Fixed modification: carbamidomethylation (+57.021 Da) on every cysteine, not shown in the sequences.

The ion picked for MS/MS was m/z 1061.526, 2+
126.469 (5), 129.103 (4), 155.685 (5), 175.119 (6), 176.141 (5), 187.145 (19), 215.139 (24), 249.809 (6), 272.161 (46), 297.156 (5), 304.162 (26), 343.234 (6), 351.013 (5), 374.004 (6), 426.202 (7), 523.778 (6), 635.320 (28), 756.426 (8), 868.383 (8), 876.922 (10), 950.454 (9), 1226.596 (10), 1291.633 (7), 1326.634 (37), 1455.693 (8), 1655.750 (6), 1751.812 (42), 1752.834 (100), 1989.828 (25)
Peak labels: 175.119 = y1+ | 304.162 = y2+ | 635.320 = y4+ | 950.454 = y7+ | 1326.634 = y10+ | 1751.812 = y14+ | 215.139 = b2+ | 272.161 = b3+ | 187.145 = a2+ | 297.156 = int. PAQ | 426.202 = int. PAQE
Best candidate: TLGVPAQETFQTVDLW(+31.99)ER
Probability: 85%
Elemental formula: C94H144N24O32 | Intensity explained: 52% | Backbone bonds with an ion: 8 of 17 | Observed mass: 2121.037 Da | Order taken from the database: T1-L2, P5-E8, T9-Q11, T12-D14, L15-W16

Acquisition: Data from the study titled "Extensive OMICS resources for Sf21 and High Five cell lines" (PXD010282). The study's record names Spodoptera frugiperda and Trichoplusia ni. Proteins were cut into peptides with trypsin. Where isotope peaks gave a fragment's charge, it was converted to its singly charged m/z.